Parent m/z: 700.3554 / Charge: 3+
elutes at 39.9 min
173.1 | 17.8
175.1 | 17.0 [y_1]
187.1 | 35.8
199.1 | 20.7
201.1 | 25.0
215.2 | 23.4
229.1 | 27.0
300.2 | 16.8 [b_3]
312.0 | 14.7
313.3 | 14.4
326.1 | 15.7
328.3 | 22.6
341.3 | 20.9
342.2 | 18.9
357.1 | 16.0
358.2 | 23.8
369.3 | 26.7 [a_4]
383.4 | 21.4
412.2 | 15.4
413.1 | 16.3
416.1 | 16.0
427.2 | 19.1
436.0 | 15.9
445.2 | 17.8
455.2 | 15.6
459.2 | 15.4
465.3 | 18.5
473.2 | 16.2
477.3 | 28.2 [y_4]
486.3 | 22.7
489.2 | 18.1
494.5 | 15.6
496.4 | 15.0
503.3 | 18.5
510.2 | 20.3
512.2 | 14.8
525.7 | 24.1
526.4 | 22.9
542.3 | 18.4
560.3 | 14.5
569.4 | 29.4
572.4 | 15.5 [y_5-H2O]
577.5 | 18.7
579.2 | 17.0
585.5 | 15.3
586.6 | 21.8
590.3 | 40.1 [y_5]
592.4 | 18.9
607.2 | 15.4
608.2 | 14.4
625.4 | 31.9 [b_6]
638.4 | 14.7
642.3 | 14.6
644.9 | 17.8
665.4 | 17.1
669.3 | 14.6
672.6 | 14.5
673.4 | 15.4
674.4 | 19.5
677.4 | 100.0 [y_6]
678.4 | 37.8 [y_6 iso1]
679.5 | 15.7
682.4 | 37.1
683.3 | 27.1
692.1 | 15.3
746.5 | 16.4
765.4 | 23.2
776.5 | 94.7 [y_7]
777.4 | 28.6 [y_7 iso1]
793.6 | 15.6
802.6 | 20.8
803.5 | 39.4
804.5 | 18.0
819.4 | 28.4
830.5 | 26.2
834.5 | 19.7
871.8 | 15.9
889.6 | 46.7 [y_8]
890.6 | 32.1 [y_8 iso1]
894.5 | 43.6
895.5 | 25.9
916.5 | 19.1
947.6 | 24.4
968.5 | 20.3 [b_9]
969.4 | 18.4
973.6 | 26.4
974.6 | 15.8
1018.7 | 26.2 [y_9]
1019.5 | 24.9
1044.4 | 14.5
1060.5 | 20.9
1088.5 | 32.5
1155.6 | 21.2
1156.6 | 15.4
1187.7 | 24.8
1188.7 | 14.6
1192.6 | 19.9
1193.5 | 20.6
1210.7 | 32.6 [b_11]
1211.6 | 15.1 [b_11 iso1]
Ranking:
* QGNPIDIDDLEIVSLNTSR, very high, 99%
Formula: C88H147N25O34; Precursor error: -4.7 ppm; Explained intensity: 27%; Bond coverage: 10 of 18; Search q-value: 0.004

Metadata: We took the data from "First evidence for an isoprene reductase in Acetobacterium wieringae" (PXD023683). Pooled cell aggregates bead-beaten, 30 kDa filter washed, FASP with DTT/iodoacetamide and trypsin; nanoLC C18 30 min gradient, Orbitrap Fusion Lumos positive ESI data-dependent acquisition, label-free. Sample conditions: organism: enrichment culture (Acetobacterium wieringae and Comamonas sp.); material: cells; medium: H2/bicarbonate minimal medium; treatment: no isoprene; time: 10 days. The sample was digested using trypsin. These are HCD spectra acquired on Orbitrap Fusion Lumos. Fragment tolerance: 0.5 m/z.